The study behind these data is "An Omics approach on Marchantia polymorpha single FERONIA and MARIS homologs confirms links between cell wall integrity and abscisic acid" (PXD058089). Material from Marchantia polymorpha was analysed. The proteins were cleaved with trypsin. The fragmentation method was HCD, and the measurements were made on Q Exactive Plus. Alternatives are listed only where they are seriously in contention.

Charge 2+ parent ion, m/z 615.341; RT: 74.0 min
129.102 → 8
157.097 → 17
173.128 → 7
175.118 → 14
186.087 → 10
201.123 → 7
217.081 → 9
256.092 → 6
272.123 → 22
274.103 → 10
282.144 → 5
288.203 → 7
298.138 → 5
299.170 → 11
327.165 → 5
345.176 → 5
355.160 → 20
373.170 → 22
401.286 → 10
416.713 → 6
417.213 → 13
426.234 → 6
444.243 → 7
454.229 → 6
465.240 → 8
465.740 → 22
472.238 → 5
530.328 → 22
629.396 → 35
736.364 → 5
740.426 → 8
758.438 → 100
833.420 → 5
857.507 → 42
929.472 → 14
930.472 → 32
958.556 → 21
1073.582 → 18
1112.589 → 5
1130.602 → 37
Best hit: VGDTVEVEILR 0.99
Mods: none
Calculated mass: 1228.6663 Da
Matched intensity: 76%
Bond coverage: 10 of 10
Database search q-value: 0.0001
Species: Marchantia polymorpha
Neutral mass: 1228.667 Da
Order not shown by the fragments: none
Assigned peaks: 758.438 (y6), 857.507 (y7), 1130.602 (y10), 629.396 (y5), 272.123 (b3), 530.328 (y4), 373.170 (b4), 958.556 (y8), 355.160 (b4-H2O), 1073.582 (y9), 157.097 (b2), 175.118 (y1), 274.103 (internal GDT), 401.286 (y3), 217.081 (internal DT), 129.102 (a2), 740.426 (y6-H2O), 201.123 (internal TV), 173.128 (internal TV-CO), 288.203 (y2), 444.243 (a5), 454.229 (b5-H2O), 256.092 (internal GDT-H2O), 345.176 (a4), 472.238 (b5), 1112.589 (y10-H2O)